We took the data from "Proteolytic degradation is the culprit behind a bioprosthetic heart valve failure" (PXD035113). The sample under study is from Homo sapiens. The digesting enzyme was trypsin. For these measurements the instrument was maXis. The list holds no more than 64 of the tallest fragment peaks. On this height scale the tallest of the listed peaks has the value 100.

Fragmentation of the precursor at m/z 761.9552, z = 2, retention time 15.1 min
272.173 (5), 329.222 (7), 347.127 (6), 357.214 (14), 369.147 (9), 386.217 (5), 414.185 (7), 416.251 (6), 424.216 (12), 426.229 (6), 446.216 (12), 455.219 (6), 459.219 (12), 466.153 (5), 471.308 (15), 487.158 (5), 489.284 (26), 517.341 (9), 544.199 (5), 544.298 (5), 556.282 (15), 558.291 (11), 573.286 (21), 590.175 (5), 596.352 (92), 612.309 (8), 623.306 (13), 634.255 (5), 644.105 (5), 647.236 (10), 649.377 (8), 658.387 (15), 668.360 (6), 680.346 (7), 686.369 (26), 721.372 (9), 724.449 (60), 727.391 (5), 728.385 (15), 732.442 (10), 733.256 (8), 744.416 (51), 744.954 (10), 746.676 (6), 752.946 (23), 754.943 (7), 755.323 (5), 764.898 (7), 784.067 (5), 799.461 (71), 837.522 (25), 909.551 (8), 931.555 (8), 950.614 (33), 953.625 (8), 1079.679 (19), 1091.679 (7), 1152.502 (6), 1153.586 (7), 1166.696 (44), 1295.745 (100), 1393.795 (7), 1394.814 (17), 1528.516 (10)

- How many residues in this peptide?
  It contains 13 residues.

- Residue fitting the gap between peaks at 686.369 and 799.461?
  Peak-to-peak difference 113.092; matches leucine or isoleucine (L/I), residue mass 113.084.

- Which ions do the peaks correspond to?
  272.17 is y2 | 386.22 is y3 | 596.35 is y5 | 724.45 is y6 | 837.52 is y7 | 950.61 is y8 | 1166.70 is y10 | 1295.75 is y11 | 1394.81 is y12 | 357.21 is b3 | 573.29 is b5 | 686.37 is b6 | 799.46 is b7 | 426.23 is b4-H2O | 668.36 is b6-H2O | 909.55 is b8-H2O | 329.22 is a3 | 752.95 is p-H2O 2+

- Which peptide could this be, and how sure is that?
  KVESELIKPINPR (99%)

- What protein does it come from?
  Vitamin K-dependent protein S (PROS1, P07225), residues 433 to 445.

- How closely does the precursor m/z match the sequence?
  Computed m/z 761.9512, giving +5.2 ppm error.

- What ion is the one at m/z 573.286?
  The signal at m/z 573.286 corresponds to b5, namely the first 5 residues (KVESE), charge 1+.

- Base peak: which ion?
  m/z 1295.745 is labelled y11, which refers to the last 11 residues (ESELIKPINPR), charge 1+.